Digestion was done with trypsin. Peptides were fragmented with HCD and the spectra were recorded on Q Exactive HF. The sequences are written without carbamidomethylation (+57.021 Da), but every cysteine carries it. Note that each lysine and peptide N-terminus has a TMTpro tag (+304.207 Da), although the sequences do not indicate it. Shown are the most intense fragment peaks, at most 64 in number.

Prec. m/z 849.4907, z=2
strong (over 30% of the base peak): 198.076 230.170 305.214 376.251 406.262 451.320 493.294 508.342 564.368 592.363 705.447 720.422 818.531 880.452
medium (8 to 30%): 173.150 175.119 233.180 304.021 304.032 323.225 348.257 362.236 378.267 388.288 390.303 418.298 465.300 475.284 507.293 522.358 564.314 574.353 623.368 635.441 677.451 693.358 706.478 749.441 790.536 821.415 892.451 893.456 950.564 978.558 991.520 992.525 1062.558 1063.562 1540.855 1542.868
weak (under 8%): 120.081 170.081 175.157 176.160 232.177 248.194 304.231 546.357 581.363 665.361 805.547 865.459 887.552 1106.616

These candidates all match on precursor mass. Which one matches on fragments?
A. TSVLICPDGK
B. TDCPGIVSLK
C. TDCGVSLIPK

Selected: A, TSVLICPDGK. Number of matched b and y ions: 12 for A, 2 for B and 2 for C.

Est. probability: 99%
Annotation:
451.320,y1
508.342,y2
623.368,y3
720.422,y4
880.452,y5
1106.616,y7
406.262,b1
493.294,b2
592.363,b3
705.447,b4
818.531,b5
978.558,b6
475.284,b2-H2O
574.353,b3-H2O
378.267,a1
465.300,a2
564.368,a3
677.451,a4
790.536,a5
950.564,a6
305.214,tag ion